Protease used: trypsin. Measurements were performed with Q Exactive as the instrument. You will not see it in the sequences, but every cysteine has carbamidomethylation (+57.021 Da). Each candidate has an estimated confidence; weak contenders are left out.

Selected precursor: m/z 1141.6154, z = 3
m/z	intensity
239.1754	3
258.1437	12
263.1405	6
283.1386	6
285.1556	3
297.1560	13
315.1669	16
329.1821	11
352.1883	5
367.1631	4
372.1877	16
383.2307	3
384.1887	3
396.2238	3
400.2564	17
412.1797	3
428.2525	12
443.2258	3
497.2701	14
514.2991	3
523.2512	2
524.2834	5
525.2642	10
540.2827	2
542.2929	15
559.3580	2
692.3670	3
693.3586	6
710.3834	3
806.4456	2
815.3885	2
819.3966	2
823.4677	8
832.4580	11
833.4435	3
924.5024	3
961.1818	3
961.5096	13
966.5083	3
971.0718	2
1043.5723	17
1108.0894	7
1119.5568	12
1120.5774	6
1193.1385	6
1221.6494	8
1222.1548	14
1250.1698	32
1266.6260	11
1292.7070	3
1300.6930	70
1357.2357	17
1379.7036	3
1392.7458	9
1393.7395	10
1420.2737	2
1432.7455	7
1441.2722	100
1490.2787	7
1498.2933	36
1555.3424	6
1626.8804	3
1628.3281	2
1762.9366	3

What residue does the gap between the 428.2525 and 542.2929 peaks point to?
The spacing of 114.0404 matches asparagine (N), whose residue mass is 114.0429.

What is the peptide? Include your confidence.
- AVSGINPAITGGGLEPARPATLLFGTEGSEATLVR (near certain, 99%)

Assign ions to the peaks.
258.1437	b3
283.1386	int(NPA)
285.1556	int(GIN)
297.1560	b4-H2O
315.1669	b4
329.1821	int(ITGG)
372.1877	int(SGIN)
383.2307	int(PAIT)
396.2238	int(INPA)
400.2564	a5
428.2525	b5
497.2701	int(PAITGG)
514.2991	a6
524.2834	b6-H2O
525.2642	b6-NH3
542.2929	b6
559.3580	y5
692.3670	b8-H2O
693.3586	b8-NH3
710.3834	b8
806.4456	b9-NH3
823.4677	b9
832.4580	y8
924.5024	b10
961.5096	y9
1043.5723	y20++
1108.0894	y21++
1119.5568	y11
1193.1385	y23++
1221.6494	y24++
1222.1548	y24++ iso1
1250.1698	y25++
1266.6260	y12
1300.6930	y26++
1357.2357	y27++
1379.7036	y13
1392.7458	y28++
1432.7455	b30++
1441.2722	y29++
1498.2933	y30++
1626.8804	y33++

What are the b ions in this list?
b3, b4, b5, b6, b8, b9, b10 and b30.

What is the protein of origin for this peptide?
non-specific serine/threonine protein kinase (HNV28_01310, A0A7Y4ID84), residues 321 to 355.

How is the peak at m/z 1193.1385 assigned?
At m/z 1193.1385 the ion is y23++, which denotes the last 23 residues (GLEPARPATLLFGTEGSEATLVR), charge 2+.